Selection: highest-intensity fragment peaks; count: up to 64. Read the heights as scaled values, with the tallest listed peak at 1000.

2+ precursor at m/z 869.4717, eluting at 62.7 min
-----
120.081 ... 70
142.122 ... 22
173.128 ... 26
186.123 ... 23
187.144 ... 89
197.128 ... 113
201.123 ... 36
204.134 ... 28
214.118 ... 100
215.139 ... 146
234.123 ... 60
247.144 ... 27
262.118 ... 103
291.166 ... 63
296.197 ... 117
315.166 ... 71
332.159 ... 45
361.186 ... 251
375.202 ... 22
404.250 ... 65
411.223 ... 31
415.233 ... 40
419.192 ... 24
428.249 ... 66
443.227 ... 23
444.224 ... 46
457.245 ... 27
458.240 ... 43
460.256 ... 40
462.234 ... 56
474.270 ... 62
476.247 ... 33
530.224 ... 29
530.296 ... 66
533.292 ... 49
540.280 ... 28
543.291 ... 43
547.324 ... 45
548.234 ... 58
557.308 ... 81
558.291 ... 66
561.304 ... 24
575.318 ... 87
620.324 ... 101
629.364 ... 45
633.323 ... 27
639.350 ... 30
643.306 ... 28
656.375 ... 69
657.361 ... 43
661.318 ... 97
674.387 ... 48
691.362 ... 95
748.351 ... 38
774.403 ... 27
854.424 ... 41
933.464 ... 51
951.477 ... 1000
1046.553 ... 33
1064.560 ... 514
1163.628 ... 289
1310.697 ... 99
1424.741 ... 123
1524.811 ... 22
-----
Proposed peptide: LTVNFVLPYASELSGK
Estimated confidence: firm, 99%
Modified residues: none
Elemental formula: C81H128N18O24
Calculated monoisotopic mass: 1736.9349 Da
Precursor error: -3.5 ppm
Share of listed intensity explained: 88%
Assignments:
y2 204.13
y3 291.17
y4 404.25
y5 533.29
y6 620.32
y7 691.36
y8 854.42
y9 951.48
y9²⁺ 476.25
y10 1064.56
y11 1163.63
y12 1310.70
y13 1424.74
b2 215.14
b4 428.25
b5 575.32
b6 674.39
y2-H2O 186.12
y9-H2O 933.46
y10-H2O 1046.55
b2-H2O 197.13
b3-H2O 296.20
b4-NH3 411.22
b5-H2O 557.31
b5-NH3 558.29
b6-H2O 656.38
b6-NH3 657.36
a2 187.14
a5 547.32
int(TV-CO) 173.13
int(TV) 201.12
int(VN) 214.12
int(NF-CO) 234.12
int(FV) 247.14
int(NF) 262.12
int(TVN) 315.17
int(PYA) 332.16
int(VNF) 361.19
int(PYAS) 419.19
int(VNFV) 460.26
int(TVNF) 462.23
int(NFVL) 474.27
int(PYASE) 548.23
int(PYASEL) 661.32
Imm-F 120.08

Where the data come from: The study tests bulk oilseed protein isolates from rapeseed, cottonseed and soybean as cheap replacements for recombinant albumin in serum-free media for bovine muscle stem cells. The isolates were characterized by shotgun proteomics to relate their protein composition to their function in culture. Sample conditions: organism: Brassica napus; material: rapeseed protein isolate; extract: alkaline extraction, acid precipitation, soluble at pH 7.2, ultrafiltration 3 kDa. Peptides were produced with trypsin as the protease. Instrument = Orbitrap Exploris 480; fragmentation = HCD.